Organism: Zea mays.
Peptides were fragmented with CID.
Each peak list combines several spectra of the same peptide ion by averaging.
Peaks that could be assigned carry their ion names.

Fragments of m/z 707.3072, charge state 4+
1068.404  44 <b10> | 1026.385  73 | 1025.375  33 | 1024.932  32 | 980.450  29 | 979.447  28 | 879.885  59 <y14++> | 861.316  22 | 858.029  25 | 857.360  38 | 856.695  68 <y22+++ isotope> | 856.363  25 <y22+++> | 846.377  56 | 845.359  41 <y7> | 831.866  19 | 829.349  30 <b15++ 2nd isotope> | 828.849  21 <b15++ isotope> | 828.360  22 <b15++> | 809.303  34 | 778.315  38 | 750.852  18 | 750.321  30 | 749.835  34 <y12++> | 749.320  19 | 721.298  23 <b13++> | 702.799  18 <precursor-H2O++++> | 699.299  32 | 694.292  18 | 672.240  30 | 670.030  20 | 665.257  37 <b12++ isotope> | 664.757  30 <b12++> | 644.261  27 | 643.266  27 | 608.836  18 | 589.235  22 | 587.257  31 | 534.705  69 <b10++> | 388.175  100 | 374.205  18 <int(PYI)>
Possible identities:
#1 MQHSASHSSDPYIVDYYHQAC[Carbamidomethyl]MAK: 0.90